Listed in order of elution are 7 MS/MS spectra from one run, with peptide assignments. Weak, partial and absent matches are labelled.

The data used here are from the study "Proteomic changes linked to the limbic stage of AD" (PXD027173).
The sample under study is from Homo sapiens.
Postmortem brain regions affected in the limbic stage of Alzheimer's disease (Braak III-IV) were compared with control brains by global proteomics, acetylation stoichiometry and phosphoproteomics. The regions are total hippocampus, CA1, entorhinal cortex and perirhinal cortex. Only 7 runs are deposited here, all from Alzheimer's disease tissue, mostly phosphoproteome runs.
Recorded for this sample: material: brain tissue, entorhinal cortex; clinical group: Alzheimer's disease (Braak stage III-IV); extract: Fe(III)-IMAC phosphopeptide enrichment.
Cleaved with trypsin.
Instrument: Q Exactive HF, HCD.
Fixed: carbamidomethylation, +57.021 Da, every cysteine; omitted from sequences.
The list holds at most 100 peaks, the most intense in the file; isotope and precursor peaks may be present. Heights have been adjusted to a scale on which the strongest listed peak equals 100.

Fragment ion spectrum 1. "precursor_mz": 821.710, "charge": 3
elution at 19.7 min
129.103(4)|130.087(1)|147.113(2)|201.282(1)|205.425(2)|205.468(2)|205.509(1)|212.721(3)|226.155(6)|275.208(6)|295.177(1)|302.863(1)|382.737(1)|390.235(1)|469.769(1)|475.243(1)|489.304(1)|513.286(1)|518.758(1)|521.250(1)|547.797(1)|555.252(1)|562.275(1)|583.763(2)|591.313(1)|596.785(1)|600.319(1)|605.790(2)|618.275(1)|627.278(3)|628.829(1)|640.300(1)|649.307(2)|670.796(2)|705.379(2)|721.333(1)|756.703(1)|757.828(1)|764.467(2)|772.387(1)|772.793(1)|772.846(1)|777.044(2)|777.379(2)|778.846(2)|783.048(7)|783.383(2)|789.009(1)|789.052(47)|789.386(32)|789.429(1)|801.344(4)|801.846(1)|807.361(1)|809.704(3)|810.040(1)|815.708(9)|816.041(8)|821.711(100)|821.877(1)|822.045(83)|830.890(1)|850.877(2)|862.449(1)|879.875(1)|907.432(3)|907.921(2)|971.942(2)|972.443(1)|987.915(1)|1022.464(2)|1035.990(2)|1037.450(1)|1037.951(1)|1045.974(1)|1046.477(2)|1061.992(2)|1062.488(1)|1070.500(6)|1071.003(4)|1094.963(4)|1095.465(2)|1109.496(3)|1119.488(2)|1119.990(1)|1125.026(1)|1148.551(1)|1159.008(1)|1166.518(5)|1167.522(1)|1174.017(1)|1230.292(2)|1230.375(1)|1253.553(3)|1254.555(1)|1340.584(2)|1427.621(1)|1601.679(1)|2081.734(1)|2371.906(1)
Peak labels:
ion	m/z
y1 +K	147.113
b11	1166.518
b11 2+	583.763
b12 +S	1253.553
b12 2+	627.278
b13 +S	1340.584
b13 2+	670.796
b14 +S	1427.621
y1-H2O	129.103
y1-NH3	130.087
y12-NH3 2+	640.300
b12-H2O 2+	618.275
p-NH3 3+	815.708
p-NH3 3+ isotope	816.041
b11 isotope	1167.522
b12 isotope	1254.555
Best match: SSRM[Oxidation]ETVSNASSSSNPSS[Phospho]PGRIK with an M+1 precursor
Assignment confidence: 0.40
Also possible: SSRM[Oxidation]ETVSNASSSSNPS[Phospho]SPGRIK with an M+1 precursor 0.15
Measured neutral mass: 2462.108 Da (M+1 peak)

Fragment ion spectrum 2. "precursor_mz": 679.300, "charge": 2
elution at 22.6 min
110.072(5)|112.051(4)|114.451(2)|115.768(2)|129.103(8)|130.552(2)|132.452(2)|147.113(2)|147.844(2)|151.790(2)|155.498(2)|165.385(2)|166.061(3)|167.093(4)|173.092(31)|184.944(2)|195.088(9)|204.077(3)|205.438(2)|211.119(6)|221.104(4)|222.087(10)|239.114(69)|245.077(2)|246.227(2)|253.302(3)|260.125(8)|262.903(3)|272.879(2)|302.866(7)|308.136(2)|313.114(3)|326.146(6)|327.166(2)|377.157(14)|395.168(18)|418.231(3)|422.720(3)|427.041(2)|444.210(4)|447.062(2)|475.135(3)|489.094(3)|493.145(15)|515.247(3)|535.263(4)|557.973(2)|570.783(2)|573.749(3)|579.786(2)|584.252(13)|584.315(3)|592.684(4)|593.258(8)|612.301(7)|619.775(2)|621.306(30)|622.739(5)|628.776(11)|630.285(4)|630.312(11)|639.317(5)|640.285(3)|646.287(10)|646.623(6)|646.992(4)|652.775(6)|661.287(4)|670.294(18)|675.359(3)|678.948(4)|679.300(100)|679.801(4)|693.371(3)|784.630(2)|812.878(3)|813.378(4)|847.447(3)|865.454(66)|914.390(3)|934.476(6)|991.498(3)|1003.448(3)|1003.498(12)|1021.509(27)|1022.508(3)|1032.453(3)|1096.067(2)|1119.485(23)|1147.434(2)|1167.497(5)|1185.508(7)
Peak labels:
ion	m/z
y2 +PG	173.092
y3 +S	260.125
y5 +PS	444.210
y6 +A	515.247
y9 +PPR	865.454
y10 +S[Phospho]	1032.453
y11 +S	1119.485
y12 2+ +H	628.776
b2 +TH	239.114
b3 +S	326.146
b4 +S[Phospho]	493.145
b8	914.390
b11 +PSS	1185.508
b11 2+	593.258
y9-H2O	847.447
y10-H3PO4	934.476
y11-H3PO4	1021.509
y12-H3PO4 2+	579.786
y12-H2O 2+	619.775
b2-H2O	221.104
b3-H2O	308.136
b4-H3PO4	395.168
b4-H2O	475.135
b11-H2O	1167.497
b11-H2O 2+	584.252
a2	211.119
p-H3PO4 2+	630.312
p-H2O 2+	670.294
p 2+	679.300
imm(H)	110.072
p 2+ isotope	679.801
y11-H3PO4 isotope	1022.508
Best match: THSS[Phospho]PPRAPSSPG
Assignment confidence: 0.99
Also possible: n/a
Theoretical neutral mass: 1356.5823 Da
Share of listed intensity explained: 65%
Backbone bonds with an ion: 8 of 12
Measured neutral mass: 1356.585 Da
Residues whose order the peaks leave open: P5-R7, P9-S10, P12-G13

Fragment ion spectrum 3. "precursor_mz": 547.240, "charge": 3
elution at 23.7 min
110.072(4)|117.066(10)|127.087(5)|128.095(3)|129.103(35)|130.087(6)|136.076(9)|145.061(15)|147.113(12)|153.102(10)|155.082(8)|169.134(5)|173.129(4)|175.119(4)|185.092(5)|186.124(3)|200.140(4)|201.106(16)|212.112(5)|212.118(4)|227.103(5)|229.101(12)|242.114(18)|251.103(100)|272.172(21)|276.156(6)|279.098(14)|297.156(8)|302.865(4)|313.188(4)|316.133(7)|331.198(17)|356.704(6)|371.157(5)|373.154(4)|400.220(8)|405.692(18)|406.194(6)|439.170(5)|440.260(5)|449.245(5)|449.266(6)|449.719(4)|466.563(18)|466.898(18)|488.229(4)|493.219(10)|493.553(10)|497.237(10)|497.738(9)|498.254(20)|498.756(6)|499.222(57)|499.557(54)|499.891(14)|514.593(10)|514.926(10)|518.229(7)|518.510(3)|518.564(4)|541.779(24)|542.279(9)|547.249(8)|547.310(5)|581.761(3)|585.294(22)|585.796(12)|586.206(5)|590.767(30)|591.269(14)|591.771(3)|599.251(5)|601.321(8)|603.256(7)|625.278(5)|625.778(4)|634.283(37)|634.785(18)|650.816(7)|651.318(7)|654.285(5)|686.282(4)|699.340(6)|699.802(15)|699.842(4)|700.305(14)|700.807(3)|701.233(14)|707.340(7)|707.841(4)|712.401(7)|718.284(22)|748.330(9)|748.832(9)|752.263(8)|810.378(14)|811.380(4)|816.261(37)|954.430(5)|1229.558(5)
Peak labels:
ion	m/z
y1 +K	147.113
y3 +PS	331.198
y7	810.378
y7 2+	405.692
y9 +GS	954.430
y11 2+ +PE	590.767
y12 2+ +S	634.283
y13 2+ +M	699.802
y14 2+ +P	748.330
y14 3+	499.222
y15 3+ +G	518.229
b2 +SG	145.061
b3 +P	242.114
b4 +M	373.154
b7 +SPE	686.282
y1-H2O	129.103
y1-NH3	130.087
y3-H2O	313.188
y4-H3PO4	400.220
y7-H3PO4	712.401
y7-H3PO4 2+	356.704
y11-H3PO4 2+	541.779
y11-H2O 2+	581.761
y12-H3PO4 2+	585.294
y12-H2O 2+	625.278
y13-H3PO4 2+	650.816
y14-H3PO4 2+	699.340
a2	117.066
internal PMS	316.133
internal SPEG	371.157
internal PMSPEG	599.251
y7 2+ isotope	406.194
y14 3+ isotope	499.557
y14 3+ 2nd isotope	499.891
y15 3+ isotope	518.564
y11-H3PO4 2+ isotope	542.279
y12-H3PO4 2+ isotope	585.796
y11 2+ isotope	591.269
y11 2+ 2nd isotope	591.771
y12-H2O 2+ isotope	625.778
y12 2+ isotope	634.785
y13-H3PO4 2+ isotope	651.318
y14-H3PO4 2+ isotope	699.842
y13 2+ isotope	700.305
y13 2+ 2nd isotope	700.807
y14 2+ isotope	748.832
y7 isotope	811.380
Best match: SGPMSPEGSPSKS[Phospho]PSK
Assignment confidence: 0.95
Also possible: n/a
Theoretical neutral mass: 1638.6961 Da
Share of listed intensity explained: 52%
Backbone bonds with an ion: 9 of 15
Measured neutral mass: 1638.698 Da
Residues whose order the peaks leave open: P6-E7, G8-S9, P10-S13, P14-S15

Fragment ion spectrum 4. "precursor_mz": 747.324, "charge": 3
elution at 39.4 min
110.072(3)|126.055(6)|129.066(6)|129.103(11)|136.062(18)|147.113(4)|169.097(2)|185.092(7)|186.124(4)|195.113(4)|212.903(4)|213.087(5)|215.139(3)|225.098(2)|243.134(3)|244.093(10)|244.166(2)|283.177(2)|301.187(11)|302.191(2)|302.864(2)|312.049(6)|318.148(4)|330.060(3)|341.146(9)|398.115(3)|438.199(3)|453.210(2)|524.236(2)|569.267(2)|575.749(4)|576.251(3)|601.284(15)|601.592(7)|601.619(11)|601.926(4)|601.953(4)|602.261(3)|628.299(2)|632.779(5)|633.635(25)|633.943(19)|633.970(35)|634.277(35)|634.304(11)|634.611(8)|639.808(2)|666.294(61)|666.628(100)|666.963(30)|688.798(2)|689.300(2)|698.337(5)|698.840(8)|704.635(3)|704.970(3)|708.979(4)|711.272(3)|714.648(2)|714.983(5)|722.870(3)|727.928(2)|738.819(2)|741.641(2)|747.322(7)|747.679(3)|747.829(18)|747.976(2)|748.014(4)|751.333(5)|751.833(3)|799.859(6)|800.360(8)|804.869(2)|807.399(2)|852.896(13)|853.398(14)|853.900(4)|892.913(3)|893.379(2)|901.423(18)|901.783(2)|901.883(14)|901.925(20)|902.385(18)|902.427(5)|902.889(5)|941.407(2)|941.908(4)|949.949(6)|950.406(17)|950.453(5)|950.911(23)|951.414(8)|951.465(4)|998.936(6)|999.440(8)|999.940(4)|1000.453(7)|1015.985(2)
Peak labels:
ion	m/z
y1 +K	147.113
y3 +PG	301.187
y7	711.272
y11 2+	575.749
y13 2+ +PE	688.798
y17 2+	901.883
y18 2+ +P	950.406
y19 2+ +P	998.936
y19 3+	666.294
y20 3+ +D	704.635
b2 +GA	129.066
b3 +D	244.093
b4 +P	341.146
b5 +P	438.199
y1-H2O	129.103
y2-H2O	186.124
y3-H2O	283.177
y13-H3PO4 2+	639.808
y17-H3PO4 2+	852.896
y17-NH3 2+	893.379
y18-H3PO4 2+	901.423
y18-H2O 2+	941.407
y19-H3PO4 2+	949.949
p-NH3 3+	741.641
p 3+	747.322
internal PPAEE	524.236
y3 isotope	302.191
y11 2+ isotope	576.251
y19 3+ isotope	666.628
y19 3+ 2nd isotope	666.963
y13 2+ isotope	689.300
y20 3+ isotope	704.970
y17-H3PO4 2+ isotope	853.398
y17-H3PO4 2+ 2nd isotope	853.900
y18-H3PO4 2+ isotope	901.925
y17 2+ isotope	902.385
y18-H3PO4 2+ 2nd isotope	902.427
y17 2+ 2nd isotope	902.889
y18-H2O 2+ isotope	941.908
y19-H3PO4 2+ isotope	950.453
y18 2+ isotope	950.911
y18 2+ 2nd isotope	951.414
y19 2+ isotope	999.440
y19 2+ 2nd isotope	999.940
Best match: GADPPPAEEPEARPDGEGS[Phospho]PGK
Assignment confidence: 0.99
Also possible: n/a
Theoretical neutral mass: 2238.9430 Da
Share of listed intensity explained: 57%
Backbone bonds with an ion: 9 of 21
Measured neutral mass: 2238.950 Da
Residues whose order the peaks leave open: G1-A2, P6-E9, P10-E11, A12-D15, G16-S19, P20-G21

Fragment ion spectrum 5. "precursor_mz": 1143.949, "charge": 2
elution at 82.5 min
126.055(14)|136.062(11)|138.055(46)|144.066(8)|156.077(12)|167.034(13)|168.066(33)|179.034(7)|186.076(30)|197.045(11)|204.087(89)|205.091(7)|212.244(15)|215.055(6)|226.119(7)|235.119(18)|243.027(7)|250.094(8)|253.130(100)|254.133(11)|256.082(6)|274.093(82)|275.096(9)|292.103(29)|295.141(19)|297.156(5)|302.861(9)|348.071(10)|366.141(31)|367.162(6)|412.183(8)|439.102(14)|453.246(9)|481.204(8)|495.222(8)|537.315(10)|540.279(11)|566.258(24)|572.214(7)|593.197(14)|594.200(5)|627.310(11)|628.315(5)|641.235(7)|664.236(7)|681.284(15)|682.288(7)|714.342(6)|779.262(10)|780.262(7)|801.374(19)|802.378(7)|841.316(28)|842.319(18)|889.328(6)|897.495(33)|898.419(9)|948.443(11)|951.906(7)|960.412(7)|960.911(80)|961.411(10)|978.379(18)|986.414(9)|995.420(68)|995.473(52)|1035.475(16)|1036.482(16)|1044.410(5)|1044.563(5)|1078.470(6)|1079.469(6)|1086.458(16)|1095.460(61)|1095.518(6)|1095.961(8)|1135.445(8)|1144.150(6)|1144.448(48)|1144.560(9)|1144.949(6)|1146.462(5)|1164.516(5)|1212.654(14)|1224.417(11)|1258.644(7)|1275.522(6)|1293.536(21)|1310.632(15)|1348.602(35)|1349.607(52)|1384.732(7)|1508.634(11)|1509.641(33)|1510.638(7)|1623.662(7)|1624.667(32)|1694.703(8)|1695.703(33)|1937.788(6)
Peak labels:
ion	m/z
y1 +H	156.077
y2 +P	253.130
y4 +SL	453.246
y5 +S	540.279
y6 +S	627.310
y7 +S	714.342
y8 +S	801.374
y9 +F	948.443
y10 +S	1035.475
y11 +E	1164.516
y13 +PS	1348.602
y14 +C	1508.634
y15 +D	1623.662
y16 +A	1694.703
y18 2+ +PQ	960.412
b5	593.197
b6 +A	664.236
b7 +D	779.262
y2-H2O	235.119
b4-H3PO4	367.162
b5-H3PO4	495.222
b6-H3PO4	566.258
b7-H3PO4	681.284
b8-H3PO4	841.316
p-NH3 2+	1135.445
internal PQA	297.156
internal PQAD	412.183
internal PQADC	572.214
y2 isotope	254.133
b5 isotope	594.200
y6 isotope	628.315
b7-H3PO4 isotope	682.288
b7 isotope	780.262
y8 isotope	802.378
b8-H3PO4 isotope	842.319
y10 isotope	1036.482
y13 isotope	1349.607
Best match: AES[Phospho]PQADCPSESFSSSSSLPH
Assignment confidence: 0.99
Also possible: n/a
Theoretical neutral mass: 2285.8784 Da
Share of listed intensity explained: 31%
Backbone bonds with an ion: 15 of 20
Measured neutral mass: 2285.883 Da
Residues whose order the peaks leave open: A1-S3, P4-Q5, P9-S10, S18-L19

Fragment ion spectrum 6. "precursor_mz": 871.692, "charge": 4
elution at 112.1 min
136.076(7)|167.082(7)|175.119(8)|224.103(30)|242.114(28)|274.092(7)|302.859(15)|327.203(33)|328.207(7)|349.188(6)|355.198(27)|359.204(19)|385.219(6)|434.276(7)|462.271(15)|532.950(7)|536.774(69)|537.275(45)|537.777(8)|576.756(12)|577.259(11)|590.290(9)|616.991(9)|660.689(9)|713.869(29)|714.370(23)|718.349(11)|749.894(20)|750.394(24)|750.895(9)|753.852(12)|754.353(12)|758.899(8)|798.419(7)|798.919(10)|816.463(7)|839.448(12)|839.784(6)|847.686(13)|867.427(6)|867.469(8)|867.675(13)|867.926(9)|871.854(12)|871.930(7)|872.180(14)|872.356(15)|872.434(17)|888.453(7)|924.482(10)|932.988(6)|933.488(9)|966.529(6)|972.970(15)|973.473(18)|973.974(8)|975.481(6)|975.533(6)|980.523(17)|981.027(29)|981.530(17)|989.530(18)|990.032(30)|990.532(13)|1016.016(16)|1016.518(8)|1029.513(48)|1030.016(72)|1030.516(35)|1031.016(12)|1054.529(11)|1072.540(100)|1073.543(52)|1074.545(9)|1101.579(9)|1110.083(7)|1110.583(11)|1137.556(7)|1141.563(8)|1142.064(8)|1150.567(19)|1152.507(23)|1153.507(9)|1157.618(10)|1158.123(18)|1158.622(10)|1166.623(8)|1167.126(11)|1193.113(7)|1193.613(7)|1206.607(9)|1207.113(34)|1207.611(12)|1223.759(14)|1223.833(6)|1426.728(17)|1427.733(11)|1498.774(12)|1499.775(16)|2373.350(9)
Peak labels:
ion	m/z
y1 +R	175.119
y3 +PS	359.204
y6 +SGS	590.290
y7 +Q	718.349
y9 +GL	888.453
y10 +S	975.481
y11 +P	1072.540
y11 2+	536.774
y15	1426.728
y15 2+	713.869
y17 2+ +GL	798.919
b3 +RLN[Deamidated]	385.219
b8	867.469
b10 +PH	1101.579
b19 2+	972.970
b20 2+ +L	1029.513
b24 2+	1206.607
y11-H2O	1054.529
b15-H3PO4	1498.774
b15-H3PO4 2+	749.894
b16-H3PO4 2+	798.419
b20-H3PO4 2+	980.523
b23-NH3 2+	1141.563
b24-H3PO4 2+	1157.618
p-NH3 4+	867.427
internal PSG-H2O	224.103
internal PSG	242.114
internal PPPG	349.188
internal GLPS	355.198
internal PPPGL	462.271
y11 2+ isotope	537.275
y11 2+ 2nd isotope	537.777
y15 2+ isotope	714.370
b15-H3PO4 2+ isotope	750.394
b15-H3PO4 2+ 2nd isotope	750.895
p-NH3 4+ isotope	867.675
p-NH3 4+ 2nd isotope	867.926
b19 2+ isotope	973.473
b19 2+ 2nd isotope	973.974
b20-H3PO4 2+ isotope	981.027
b20-H3PO4 2+ 2nd isotope	981.530
b20 2+ isotope	1030.016
b20 2+ 2nd isotope	1030.516
b20 2+ 3rd isotope	1031.016
y11 isotope	1073.543
y11 2nd isotope	1074.545
b23-NH3 2+ isotope	1142.064
b24-H3PO4 2+ isotope	1158.123
b24-H3PO4 2+ 2nd isotope	1158.622
y15 isotope	1427.733
b15-H3PO4 isotope	1499.775
Best match: RLN[Deamidated]NLSPAPHLASGS[Phospho]PPPGLPSGLPSGLQSGSPSR
Assignment confidence: 0.85
Also possible: RLNN[Deamidated]LSPAPHLASGS[Phospho]PPPGLPSGLPSGLQSGSPSR 0.05
Theoretical neutral mass: 3482.7307 Da
Share of listed intensity explained: 64%
Backbone bonds with an ion: 13 of 34
Measured neutral mass: 3482.739 Da
Residues whose order the peaks leave open: R1-N3, N4-A8, P9-H10, L11-P18, P21-L24, G27-L28, S30-S32, P33-S34

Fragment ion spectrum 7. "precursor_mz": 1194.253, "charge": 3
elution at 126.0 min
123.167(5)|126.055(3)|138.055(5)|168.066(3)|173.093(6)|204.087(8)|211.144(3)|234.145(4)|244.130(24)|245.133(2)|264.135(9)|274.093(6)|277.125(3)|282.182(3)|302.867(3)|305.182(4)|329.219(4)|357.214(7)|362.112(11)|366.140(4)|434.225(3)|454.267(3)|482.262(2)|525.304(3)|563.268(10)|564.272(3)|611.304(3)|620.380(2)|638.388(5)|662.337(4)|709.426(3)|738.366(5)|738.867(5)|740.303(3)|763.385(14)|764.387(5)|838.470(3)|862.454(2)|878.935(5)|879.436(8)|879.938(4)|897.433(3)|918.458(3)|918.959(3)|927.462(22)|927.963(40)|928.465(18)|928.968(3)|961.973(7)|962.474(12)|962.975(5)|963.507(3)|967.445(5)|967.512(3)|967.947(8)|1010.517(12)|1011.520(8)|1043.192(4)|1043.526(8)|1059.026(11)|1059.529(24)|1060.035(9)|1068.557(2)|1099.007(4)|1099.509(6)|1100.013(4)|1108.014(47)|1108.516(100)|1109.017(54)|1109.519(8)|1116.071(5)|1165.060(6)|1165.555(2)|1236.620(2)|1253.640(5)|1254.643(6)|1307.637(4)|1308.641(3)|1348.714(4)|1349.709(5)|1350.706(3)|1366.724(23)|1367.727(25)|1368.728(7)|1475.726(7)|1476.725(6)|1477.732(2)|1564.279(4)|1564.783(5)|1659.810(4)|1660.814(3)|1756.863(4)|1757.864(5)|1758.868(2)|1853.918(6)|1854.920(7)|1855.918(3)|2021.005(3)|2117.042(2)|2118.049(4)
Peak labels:
ion	m/z
y2 +SK	234.145
y3 +A	305.182
y4 +E	434.225
y5 +E	563.268
y6 +V	662.337
y7 +T	763.385
y8 +V	862.454
y9 +T	963.507
y12 +SEQ	1307.637
y14 +PA	1475.726
y14 2+	738.366
y16 +PS	1659.810
y17 +P	1756.863
y17 2+	878.935
y18 +P	1853.918
y18 2+	927.462
y21 2+ +PPS[Phospho]	1108.014
b2 +TA	173.093
b3 +A	244.130
b4 +L	357.214
b5 +P	454.267
b7 +LA	638.388
b8 +A	709.426
b9 +E	838.470
b10 +E	967.512
b11 +T	1068.557
b13 +AN	1253.640
b14 +L	1366.724
y18-H2O 2+	918.458
y19-H3PO4 2+	961.973
y21-H3PO4	2117.042
y21-H3PO4 2+	1059.026
y21-H2O 2+	1099.007
y21-NH3 2+	1099.509
b7-H2O	620.380
b13-NH3	1236.620
b14-H2O	1348.714
b14-NH3	1349.709
a4	329.219
internal LP	211.144
internal ALP	282.182
internal PPS[Phospho]	362.112
internal PLAAE	482.262
internal PLAAEE	611.304
b3 isotope	245.133
y5 isotope	564.272
y14 2+ isotope	738.867
y7 isotope	764.387
y17 2+ isotope	879.436
y17 2+ 2nd isotope	879.938
y18-H2O 2+ isotope	918.959
y18 2+ isotope	927.963
y18 2+ 2nd isotope	928.465
y18 2+ 3rd isotope	928.968
y19-H3PO4 2+ isotope	962.474
y19-H3PO4 2+ 2nd isotope	962.975
y21-H3PO4 2+ isotope	1059.529
y21-H3PO4 2+ 2nd isotope	1060.035
y21-NH3 2+ isotope	1100.013
y21 2+ isotope	1108.516
y21 2+ 2nd isotope	1109.017
y21 2+ 3rd isotope	1109.519
b13 isotope	1254.643
y12 isotope	1308.641
b14-NH3 isotope	1350.706
b14 isotope	1367.727
b14 2nd isotope	1368.728
y14 isotope	1476.725
y14 2nd isotope	1477.732
y16 isotope	1660.814
y17 isotope	1757.864
y17 2nd isotope	1758.868
y18 isotope	1854.920
y18 2nd isotope	1855.918
y21-H3PO4 isotope	2118.049
Best match: TAALPLAAEETANLPPS[Phospho]PPPSPASEQTVTVEEASK
Assignment confidence: 0.99
Also possible: n/a
Theoretical neutral mass: 3579.7233 Da
Share of listed intensity explained: 85%
Backbone bonds with an ion: 24 of 34
Measured neutral mass: 3579.737 Da
Residues whose order the peaks leave open: T1-A2, L6-A7, A12-N13, P15-S17, P20-S21, P22-A23, S24-Q26, S34-K35